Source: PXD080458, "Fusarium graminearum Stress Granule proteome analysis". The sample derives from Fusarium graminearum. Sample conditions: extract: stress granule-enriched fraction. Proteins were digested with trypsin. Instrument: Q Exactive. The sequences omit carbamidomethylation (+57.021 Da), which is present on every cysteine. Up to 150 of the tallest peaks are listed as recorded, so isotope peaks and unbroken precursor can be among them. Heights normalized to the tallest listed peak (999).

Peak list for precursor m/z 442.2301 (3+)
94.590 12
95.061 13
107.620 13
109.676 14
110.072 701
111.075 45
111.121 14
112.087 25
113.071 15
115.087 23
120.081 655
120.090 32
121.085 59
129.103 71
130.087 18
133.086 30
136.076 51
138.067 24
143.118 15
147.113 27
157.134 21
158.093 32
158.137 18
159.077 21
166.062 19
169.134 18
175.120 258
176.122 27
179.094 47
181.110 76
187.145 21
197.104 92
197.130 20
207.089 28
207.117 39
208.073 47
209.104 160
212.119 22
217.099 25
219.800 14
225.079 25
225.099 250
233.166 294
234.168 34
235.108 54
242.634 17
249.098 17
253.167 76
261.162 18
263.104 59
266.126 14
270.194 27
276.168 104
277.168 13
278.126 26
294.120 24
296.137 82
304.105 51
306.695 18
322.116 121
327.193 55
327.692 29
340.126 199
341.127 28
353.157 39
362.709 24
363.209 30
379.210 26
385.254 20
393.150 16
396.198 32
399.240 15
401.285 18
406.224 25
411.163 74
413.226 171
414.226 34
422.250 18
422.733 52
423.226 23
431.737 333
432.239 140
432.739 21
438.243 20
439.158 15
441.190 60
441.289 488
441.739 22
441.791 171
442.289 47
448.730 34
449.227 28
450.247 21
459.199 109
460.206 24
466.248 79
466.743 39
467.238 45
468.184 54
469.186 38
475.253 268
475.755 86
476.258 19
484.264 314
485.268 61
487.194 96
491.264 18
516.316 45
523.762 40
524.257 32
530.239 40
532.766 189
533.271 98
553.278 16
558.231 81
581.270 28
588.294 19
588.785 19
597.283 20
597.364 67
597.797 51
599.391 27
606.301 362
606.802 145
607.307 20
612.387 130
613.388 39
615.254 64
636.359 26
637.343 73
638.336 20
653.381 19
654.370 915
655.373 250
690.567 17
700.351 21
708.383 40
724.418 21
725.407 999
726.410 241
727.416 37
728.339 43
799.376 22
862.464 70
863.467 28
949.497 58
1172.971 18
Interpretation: IFDSHAGIAHTR (very strong)
PTMs: none
Molecular formula: C58H89N19O17
Calculated mass: 1323.6684 Da
Mass error: +0.1 ppm
Bonds covered: 11 of 11
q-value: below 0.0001
Protein: glutamine--fructose-6-phosphate transaminase (isomerizing) (FUG_LOCUS257679, I7L9F6)
Position in protein: 76-87
Species: Gibberella zeae
Measured neutral mass: 1323.668 Da
Peak labels: {"175.120": "y(1)", "276.168": "y(2)", "413.226": "y(3)", "207.117": "y(3)++", "484.264": "y(4)", "242.634": "y(4)++", "654.370": "y(6)", "725.407": "y(7)", "363.209": "y(7)++", "862.464": "y(8)", "431.737": "y(8)++", "949.497": "y(9)", "475.253": "y(9)++", "532.766": "y(10)++", "606.301": "y(11)++", "261.162": "b(2)", "728.339": "b(7)", "158.093": "y(1)-NH3", "396.198": "y(3)-NH3", "467.238": "y(4)-NH3", "636.359": "y(6)-H2O", "637.343": "y(6)-NH3", "708.383": "y(7)-NH3", "422.733": "y(8)-H2O++", "423.226": "y(8)-NH3++", "466.743": "y(9)-NH3++", "523.762": "y(10)-H2O++", "524.257": "y(10)-NH3++", "233.166": "a(2)", "181.110": "int HA-CO", "197.104": "int SH-CO", "207.089": "int SH-H2O", "209.104": "int HA", "225.099": "int SH", "235.108": "int FD-CO", "263.104": "int FD", "266.126": "int HAG", "278.126": "int SHA-H2O", "296.137": "int SHA", "322.116": "int DSH-H2O", "340.126": "int DSH", "353.157": "int SHAG", "379.210": "int HAGI", "411.163": "int DSHA", "487.194": "int FDSH", "110.072": "Imm-H", "112.087": "Imm-R-NH3", "120.081": "Imm-F", "111.075": "Imm-H iso1", "121.085": "Imm-F iso1", "176.122": "y(1) iso1", "234.168": "a(2) iso1", "277.168": "y(2) iso1", "341.127": "int DSH iso1", "414.226": "y(3) iso1", "432.239": "y(8)++ iso1", "432.739": "y(8)++ iso2", "475.755": "y(9)++ iso1", "476.258": "y(9)++ iso2", "485.268": "y(4) iso1", "533.271": "y(10)++ iso1", "606.802": "y(11)++ iso1", "607.307": "y(11)++ iso2", "655.373": "y(6) iso1", "726.410": "y(7) iso1", "727.416": "y(7) iso2", "863.467": "y(8) iso1"}